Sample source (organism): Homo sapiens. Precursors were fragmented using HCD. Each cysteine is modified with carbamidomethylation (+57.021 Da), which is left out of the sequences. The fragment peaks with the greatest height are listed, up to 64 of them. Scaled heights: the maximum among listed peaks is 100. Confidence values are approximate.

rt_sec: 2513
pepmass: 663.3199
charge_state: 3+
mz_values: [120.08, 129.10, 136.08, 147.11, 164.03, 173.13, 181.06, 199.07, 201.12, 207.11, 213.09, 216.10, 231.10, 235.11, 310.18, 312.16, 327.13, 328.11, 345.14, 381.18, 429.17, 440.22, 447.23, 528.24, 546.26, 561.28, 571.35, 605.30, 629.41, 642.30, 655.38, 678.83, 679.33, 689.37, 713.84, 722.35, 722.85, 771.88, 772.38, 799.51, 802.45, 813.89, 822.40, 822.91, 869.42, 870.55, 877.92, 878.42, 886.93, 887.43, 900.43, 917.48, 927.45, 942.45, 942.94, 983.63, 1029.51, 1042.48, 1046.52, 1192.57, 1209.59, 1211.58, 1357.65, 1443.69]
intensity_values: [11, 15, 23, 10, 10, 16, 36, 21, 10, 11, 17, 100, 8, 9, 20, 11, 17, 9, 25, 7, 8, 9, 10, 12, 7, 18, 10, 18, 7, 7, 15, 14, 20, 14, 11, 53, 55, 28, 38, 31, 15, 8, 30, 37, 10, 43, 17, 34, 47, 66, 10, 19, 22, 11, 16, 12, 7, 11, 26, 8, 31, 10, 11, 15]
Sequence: SQETVSFYEDLKNHYK
Estimated probability: 99%
Next best: none found
Mods: none; Formula: C89H130N22O30; Monoisotopic mass: 1986.9323 Da; Precursor mass error: +2.8 ppm; Intensity explained: 75%; Organism: Homo sapiens; Stretches of unproven order: S1-Q2
What each peak is:
y1 +K	147.11
y2 +Y	310.18
y3 +H	447.23
y4 +N	561.28
y5 +K	689.37
y6 +L	802.45
y7 +D	917.48
y8 +E	1046.52
y9 +Y	1209.59
y9²⁺	605.30
y10²⁺ +F	678.83
y11 +S	1443.69
y11²⁺	722.35
y12²⁺ +V	771.88
y13²⁺ +T	822.40
y14²⁺ +E	886.93
b2 +SQ	216.10
b3 +E	345.14
y1-H2O	129.10
y8-NH3	1029.51
y9-NH3	1192.57
y11-NH3²⁺	713.84
y13-NH3²⁺	813.89
y14-H2O²⁺	877.92
y14-NH3²⁺	878.42
y15-NH3²⁺	942.45
b2-NH3	199.07
b3-H2O	327.13
b3-NH3	328.11
internal TV-CO	173.13
internal TV	201.12
internal SF-CO	207.11
internal ET-H2O	213.09
internal ET	231.10
internal SF	235.11
imm F	120.08
imm Y	136.08
y10²⁺ isotope	679.33
y11²⁺ isotope	722.85
y12²⁺ isotope	772.38
y13²⁺ isotope	822.91
y14²⁺ isotope	887.43